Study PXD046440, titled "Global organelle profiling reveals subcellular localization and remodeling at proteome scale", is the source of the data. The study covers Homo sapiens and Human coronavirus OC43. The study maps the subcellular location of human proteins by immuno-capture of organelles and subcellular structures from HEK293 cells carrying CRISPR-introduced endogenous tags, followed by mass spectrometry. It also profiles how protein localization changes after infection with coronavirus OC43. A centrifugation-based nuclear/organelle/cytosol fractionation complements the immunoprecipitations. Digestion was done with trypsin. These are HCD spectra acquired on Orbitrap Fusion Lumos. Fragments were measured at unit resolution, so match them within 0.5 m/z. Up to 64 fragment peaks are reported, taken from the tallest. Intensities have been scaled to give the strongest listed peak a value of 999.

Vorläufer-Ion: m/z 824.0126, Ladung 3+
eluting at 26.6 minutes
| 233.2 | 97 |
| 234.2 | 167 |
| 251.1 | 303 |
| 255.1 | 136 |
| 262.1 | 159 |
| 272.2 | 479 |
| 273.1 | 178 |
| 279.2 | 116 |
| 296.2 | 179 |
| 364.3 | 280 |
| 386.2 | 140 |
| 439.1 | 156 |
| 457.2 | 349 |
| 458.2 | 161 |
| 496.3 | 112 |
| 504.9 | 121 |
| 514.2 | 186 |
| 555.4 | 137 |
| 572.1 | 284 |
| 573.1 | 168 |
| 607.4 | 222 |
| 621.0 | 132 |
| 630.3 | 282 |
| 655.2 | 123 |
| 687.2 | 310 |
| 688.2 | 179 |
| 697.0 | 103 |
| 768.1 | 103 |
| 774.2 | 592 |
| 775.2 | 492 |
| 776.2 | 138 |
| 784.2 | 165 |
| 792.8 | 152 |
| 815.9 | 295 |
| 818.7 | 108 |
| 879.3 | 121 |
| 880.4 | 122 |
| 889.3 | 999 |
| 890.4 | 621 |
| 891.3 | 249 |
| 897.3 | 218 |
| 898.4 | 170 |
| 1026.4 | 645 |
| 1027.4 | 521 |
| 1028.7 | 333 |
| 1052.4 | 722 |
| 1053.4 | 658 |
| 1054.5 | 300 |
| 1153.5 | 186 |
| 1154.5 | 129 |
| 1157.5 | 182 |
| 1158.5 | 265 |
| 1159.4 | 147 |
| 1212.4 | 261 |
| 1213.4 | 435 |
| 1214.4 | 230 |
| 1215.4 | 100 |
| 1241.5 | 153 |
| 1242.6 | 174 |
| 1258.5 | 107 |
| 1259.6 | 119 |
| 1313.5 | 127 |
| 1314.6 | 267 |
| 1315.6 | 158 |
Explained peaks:
272.2: y2 +PR
386.2: y3 +N
457.2: y4 +A
572.1: y5 +D
687.2: y6 +D
774.2: y7 +S
889.3: y8 +D
1052.4: y9 +Y
1212.4: y10 +C(+57.02)
1313.5: y11 +T
784.2: b8
897.3: b9 +L
1026.4: b10 +E
1157.5: b11 +M
1258.5: b12 +T
630.3: b12++
880.4: b9-NH3
1241.5: b12-NH3
255.1: b3-H2O or y2-NH3
688.2: y6 isotope
890.4: y8 isotope
1027.4: b10 isotope
ID: GSQVTHSSLEMTC(+57.02)YDSDDANPR - near certain
PTMs: carbamidomethylation on C13 | Formula: C98H152N30O41S2 | Monoisotopic mass: 2469.0173 Da | Intensity explained: 47% | From protein: Neuron navigator 1 (NAV1, Q8NEY1) | Neutral mass: 2469.016 Da